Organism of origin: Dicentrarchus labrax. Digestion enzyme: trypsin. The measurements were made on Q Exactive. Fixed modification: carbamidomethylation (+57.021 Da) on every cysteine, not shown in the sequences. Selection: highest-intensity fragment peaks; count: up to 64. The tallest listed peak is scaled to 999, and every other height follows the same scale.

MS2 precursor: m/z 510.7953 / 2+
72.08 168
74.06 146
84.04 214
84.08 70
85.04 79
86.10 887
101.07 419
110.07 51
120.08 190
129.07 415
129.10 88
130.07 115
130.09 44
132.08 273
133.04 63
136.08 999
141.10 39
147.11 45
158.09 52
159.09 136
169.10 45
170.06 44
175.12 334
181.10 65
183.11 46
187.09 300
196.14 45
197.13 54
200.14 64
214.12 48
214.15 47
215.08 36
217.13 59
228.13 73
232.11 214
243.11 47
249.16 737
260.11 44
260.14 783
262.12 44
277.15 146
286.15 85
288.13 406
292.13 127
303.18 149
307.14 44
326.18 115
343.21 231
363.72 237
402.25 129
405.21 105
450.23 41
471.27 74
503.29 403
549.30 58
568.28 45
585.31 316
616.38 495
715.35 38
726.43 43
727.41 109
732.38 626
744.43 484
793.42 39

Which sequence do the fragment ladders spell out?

The precursor at m/z 510.7953 with charge 2+ has a neutral mass of 1019.576 Da.

Series: y; read from: C-terminus; start: water plus a proton (19.018):
y1 175.12: +156.10 = R
y2 303.18: +128.06 = Q
y3 402.25: +99.07 = V
y4 503.29: +101.04 = T
y5 616.38: +113.09 = L/I
y6 744.43: +128.05 = Q
Final y -> MH+: 276.15 = a gap (could be L/I + Y, in either order)

b ions: N-terminus first, starting mass one proton (1.007):
b2 277.15: +276.14 = a gap (could be L/I + Y, in either order)
b3 405.21: +128.06 = Q

That gives [276.14]QLTVQR; these steps do not settle the rest. L = Leu or Ile.

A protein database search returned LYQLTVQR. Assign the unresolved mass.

Gap 276.14 -> LY (276.147)
The whole peptide comes to 1019.576 Da, against 1019.576 measured.

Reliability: 99%
Peak annotations:
V immonium 72.08
T immonium 74.06
Q-NH3 immonium 84.04
L/I immonium 86.10
Q immonium 101.07
Y immonium 136.08
y1-NH3+ 158.09
y1+ 175.12
int. VQ-CO 200.14
int. VQ 228.13
a2+ 249.16
b2+ 277.15
y2-NH3+ 286.15
int. YQ 292.13
y2+ 303.18
y6-H2O++ 363.72
y3+ 402.25
b3+ 405.21
y4+ 503.29
y5+ 616.38
y6-H2O+ 726.43
y6-NH3+ 727.41
y6+ 744.43